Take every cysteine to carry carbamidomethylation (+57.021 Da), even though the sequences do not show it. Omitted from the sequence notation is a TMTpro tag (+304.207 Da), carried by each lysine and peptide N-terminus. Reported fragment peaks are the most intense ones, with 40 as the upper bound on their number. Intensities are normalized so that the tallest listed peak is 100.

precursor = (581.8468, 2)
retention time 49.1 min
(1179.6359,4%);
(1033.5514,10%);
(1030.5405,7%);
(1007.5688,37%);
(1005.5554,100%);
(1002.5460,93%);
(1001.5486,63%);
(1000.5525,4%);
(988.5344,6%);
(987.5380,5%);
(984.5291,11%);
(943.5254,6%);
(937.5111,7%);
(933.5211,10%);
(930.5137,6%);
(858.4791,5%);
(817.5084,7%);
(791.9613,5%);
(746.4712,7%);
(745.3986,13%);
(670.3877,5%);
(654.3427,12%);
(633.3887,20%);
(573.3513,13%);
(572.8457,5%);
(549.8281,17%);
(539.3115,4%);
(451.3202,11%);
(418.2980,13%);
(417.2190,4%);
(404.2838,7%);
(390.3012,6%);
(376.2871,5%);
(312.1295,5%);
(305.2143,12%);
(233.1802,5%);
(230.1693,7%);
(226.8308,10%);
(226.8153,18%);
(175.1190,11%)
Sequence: ITNLANGR, probability 90%
Chemical formula: C43[13C]7H88N14[15N]2O15
Error: -0.0 ppm
Intensity explained: 16%
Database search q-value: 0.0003
Precursor neutral mass: 1161.679 Da
Stretches of unproven order: T2-N3, N6-G7
Fragment annotation: {"y1": 175.1190, "intact tag": 305.2143, "a1": 390.3012, "y4": 417.2190, "b1": 418.2980, "prec-H2O++": 572.8457, "b3": 633.3887, "y7": 745.3986, "b4": 746.4712, "b5": 817.5084}

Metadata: The digestion used trypsin. Measurements were performed with Orbitrap Fusion Lumos as the instrument.